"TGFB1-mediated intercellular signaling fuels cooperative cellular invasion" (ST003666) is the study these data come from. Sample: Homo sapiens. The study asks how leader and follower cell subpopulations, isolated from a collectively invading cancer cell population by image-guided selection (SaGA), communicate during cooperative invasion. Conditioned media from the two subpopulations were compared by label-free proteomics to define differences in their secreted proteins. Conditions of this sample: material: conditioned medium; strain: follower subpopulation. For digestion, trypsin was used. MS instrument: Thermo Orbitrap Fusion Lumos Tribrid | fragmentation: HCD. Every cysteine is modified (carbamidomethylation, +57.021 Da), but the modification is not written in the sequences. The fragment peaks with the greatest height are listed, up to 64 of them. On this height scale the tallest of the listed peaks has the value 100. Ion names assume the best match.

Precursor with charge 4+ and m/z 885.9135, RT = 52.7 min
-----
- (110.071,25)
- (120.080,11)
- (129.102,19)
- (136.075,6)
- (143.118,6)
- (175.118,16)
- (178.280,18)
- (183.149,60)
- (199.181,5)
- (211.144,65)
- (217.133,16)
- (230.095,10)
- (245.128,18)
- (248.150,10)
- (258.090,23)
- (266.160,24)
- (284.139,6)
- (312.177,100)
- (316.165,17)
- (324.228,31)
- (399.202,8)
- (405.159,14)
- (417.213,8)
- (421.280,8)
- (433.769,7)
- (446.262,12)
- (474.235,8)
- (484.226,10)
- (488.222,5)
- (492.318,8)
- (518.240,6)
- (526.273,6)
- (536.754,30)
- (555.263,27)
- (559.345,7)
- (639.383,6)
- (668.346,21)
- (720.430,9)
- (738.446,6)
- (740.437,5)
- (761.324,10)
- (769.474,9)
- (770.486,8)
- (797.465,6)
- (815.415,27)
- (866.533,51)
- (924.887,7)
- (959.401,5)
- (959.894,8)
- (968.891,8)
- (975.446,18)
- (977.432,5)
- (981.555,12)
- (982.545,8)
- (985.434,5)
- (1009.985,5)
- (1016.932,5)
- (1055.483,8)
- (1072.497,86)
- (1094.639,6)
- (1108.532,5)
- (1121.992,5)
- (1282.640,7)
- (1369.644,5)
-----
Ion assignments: 175.118 = y(1) +R, 312.177 = y(2) +H, 484.226 = y(4) +GD, 555.263 = y(5) +A, 668.346 = y(6) +L, 815.415 = y(7) +F, 975.446 = y(8) +C, 488.222 = y(8)++, 1072.497 = y(9) +P, 536.754 = y(9)++, 1282.640 = y(11) +PI, 211.144 = b(2) +PL, 324.228 = b(3) +L, 421.280 = b(4) +P, 639.383 = b(6) +FA, 740.437 = b(7) +T, 399.202 = y(7)-H2O++, 183.149 = a(2), 217.133 = internal PF-CO, 230.095 = internal PC-CO, 245.128 = internal PF, 258.090 = internal PC, 316.165 = internal PFA, 405.159 = internal PCF, 417.213 = internal PFAT, 474.235 = internal PFATG, 518.240 = internal IPCF, 110.071 = immonium H, 120.080 = immonium F
Interpretation: PLLPFATGPPTECM(ox)RDENESPIPCFLAGDHR
Estimated confidence: probable
Not ruled out: PLLPFATGPP(ox)TECMRDENESPIPCFLAGDHR [outside chance]; PLLPFATGP(ox)PTECMRDENESPIPCFLAGDHR [outside chance]
Too few site-determining ions to place the modification firmly.
Modifications: oxidation on M14 | Chemical formula: C153H234N42O49S3 | Calculated monoisotopic mass: 3539.6272 Da | Mass error: -0.6 ppm | Matched intensity: 68% | Cleavages seen: 14 of 30 | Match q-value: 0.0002 | From protein: Peroxidasin homolog (PXDN, Q92626) | Species: Homo sapiens | Order taken from the database: P1-L2, F5-A6, G8-S20, P21-I22, G28-D29